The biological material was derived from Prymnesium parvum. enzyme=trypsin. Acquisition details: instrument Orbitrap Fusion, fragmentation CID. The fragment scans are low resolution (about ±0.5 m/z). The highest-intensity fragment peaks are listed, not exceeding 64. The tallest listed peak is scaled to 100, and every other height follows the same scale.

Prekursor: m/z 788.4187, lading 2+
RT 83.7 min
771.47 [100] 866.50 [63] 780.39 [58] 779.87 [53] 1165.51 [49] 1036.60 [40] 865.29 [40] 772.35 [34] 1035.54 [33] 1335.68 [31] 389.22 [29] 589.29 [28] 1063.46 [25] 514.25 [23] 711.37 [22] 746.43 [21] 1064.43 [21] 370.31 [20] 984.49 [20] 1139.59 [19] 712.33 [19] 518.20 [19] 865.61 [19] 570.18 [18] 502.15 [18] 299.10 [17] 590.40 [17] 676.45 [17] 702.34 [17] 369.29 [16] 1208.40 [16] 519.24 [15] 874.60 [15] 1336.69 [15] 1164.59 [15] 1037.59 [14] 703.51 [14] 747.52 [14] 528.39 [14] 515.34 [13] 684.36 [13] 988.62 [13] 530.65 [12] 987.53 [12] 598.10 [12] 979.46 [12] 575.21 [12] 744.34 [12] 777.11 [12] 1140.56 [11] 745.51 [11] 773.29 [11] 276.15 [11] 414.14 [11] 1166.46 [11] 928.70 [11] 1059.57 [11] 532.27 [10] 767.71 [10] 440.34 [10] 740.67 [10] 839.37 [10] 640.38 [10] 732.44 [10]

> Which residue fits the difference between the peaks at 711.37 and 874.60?
Peak-to-peak difference 163.23; matches tyrosine (Y), residue mass 163.06.

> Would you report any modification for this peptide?
Nope.

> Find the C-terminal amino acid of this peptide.
It is lysine (K).

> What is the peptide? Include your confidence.
1) LQGIEGIYIANEQK (very strong)

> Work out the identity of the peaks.
y4 518.20, y5 +A 589.29, y6 +I 702.34, y7 +Y 865.29, y9 +GI 1035.54, y10 +E 1164.59, b3 +LQG 299.10, b7 711.37, b8 +Y 874.60, b9 +I 987.53, y6-H2O 684.36, prec-H2O^2+ 779.87, prec-NH3^2+ 780.39

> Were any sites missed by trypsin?
No site was missed.

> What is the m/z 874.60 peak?
For m/z 874.60, the assignment is b8: the first 8 residues (LQGIEGIY), charge 1+.